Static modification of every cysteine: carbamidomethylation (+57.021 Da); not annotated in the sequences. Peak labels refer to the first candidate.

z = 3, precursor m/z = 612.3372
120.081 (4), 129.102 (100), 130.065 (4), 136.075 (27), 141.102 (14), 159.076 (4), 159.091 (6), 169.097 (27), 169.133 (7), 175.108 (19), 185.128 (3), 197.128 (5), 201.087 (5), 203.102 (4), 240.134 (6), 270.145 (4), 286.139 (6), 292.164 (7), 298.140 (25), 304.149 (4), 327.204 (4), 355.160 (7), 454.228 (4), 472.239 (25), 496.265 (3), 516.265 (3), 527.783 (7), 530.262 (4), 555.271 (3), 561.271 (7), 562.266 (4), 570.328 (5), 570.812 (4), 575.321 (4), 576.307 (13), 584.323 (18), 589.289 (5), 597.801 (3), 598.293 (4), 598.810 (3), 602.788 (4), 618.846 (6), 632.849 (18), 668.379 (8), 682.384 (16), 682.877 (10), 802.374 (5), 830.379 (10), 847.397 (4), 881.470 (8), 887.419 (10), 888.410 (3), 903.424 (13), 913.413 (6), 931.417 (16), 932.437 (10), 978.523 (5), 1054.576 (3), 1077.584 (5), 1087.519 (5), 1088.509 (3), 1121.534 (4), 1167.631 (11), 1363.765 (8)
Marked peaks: y(2) (175.108), y(3) (304.149), y(5) (472.239), b(2) (159.076), b(11)(2+) (527.783), b(12) (1167.631), b(12)(2+) (584.323), b(13)(2+) (632.849), b(14) (1363.765), b(14)(2+) (682.384), y(3)-H2O (286.139), y(5)-H2O (454.228), b(3)-NH3 (270.145), b(12)-H2O(2+) (575.321), internal PAA (240.134), internal PAE (298.140), internal KPT (327.204), internal PAEG (355.160)
First choice: SAKPTKPAASDLPVPAEGV, fairly high
Chemical formula: C81H135N21O27; Monoisotopic mass: 1833.9836 Da; Mass error: +3.3 ppm; Share of listed intensity explained: 31%; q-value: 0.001; From protein: Caldesmon (CALD1, Q05682); Residues: 691-709; Protein's organism: Homo sapiens; Measured neutral mass: 1833.990 Da; Order taken from the database: S1-A2, K3-D11, P15-A16, G18-V19

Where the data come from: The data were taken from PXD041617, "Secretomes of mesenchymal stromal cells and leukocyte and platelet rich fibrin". The sample material stems from Homo sapiens. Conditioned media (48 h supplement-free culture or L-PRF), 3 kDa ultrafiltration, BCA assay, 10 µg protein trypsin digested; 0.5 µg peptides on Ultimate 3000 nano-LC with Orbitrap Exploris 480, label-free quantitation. Digestion enzyme: trypsin. Fragmentation was carried out by HCD.